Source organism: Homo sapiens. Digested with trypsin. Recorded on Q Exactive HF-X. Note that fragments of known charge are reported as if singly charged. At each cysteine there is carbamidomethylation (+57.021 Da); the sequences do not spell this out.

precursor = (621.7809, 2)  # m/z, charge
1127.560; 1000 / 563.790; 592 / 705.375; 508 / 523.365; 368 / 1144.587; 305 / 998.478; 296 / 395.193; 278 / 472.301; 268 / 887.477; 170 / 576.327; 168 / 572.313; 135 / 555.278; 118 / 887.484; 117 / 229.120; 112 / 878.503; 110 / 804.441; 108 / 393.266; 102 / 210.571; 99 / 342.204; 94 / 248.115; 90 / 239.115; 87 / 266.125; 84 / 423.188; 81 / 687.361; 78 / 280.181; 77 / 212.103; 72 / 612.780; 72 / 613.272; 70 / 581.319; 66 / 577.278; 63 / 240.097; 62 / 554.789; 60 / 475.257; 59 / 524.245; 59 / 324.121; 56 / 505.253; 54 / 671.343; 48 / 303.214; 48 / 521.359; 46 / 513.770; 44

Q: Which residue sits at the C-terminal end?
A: Lysine, K.

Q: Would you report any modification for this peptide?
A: Yes, namely phosphorylation on T3.

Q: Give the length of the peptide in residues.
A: Peptide length = 9 residues.

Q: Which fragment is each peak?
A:
303.21	y2
576.33	y4
705.38	y5
804.44	y6
687.36	y5-18
887.48	y7-98
240.10	b2-18
998.48	b8-98
612.78	precursor-18^2
613.27	precursor-17^2

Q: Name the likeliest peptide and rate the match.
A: QET[Phospho]VECLRK
Certainty: 99%